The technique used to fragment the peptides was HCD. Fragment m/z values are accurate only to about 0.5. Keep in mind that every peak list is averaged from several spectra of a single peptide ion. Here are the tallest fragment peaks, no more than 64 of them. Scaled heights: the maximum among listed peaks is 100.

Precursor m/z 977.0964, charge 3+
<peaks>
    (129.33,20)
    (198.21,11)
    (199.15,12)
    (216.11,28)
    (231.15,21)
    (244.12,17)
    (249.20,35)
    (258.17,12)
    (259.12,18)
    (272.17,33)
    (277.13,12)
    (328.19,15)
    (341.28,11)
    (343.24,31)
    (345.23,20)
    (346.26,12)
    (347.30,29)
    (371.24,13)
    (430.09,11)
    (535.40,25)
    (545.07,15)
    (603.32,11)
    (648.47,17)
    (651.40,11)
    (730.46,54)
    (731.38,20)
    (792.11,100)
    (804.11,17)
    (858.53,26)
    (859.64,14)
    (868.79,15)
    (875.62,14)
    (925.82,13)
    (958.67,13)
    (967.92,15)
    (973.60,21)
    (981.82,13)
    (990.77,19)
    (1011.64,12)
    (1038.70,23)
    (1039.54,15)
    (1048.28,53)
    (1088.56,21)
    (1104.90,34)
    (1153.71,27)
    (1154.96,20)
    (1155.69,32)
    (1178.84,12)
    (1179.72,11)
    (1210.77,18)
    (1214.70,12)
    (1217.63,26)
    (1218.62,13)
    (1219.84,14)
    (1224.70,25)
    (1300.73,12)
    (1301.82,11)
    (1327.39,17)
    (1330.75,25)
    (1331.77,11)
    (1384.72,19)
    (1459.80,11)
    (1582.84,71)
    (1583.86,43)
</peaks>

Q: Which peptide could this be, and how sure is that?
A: EFSQETLDEDEFELEDDKPNGDSLK (confidence 99%)

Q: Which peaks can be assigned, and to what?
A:
mz,ion
730.46,y7
1048.28,y18^2
249.20,a2
1104.90,y19^2
347.30,y3
1217.63,y11
858.53,y8
1330.75,y12
973.60,y9
1088.56,y10
731.38,y7 13C
990.77,y17^2
259.12,b2-H2O
1210.77,y21-H2O^2
1327.39,y23^2
804.11,y14^2
868.79,y15^2
545.07,y10^2
1219.84,y21^2
859.64,y8 13C
1218.62,y11 13C
277.13,b2
603.32,b5-H2O
430.09,y8^2
1331.77,y12 13C
1459.80,y13

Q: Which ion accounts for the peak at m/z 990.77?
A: m/z 990.77, ion y17^2, the last 17 residues (EDEFELEDDKPNGDSLK), charge 2+.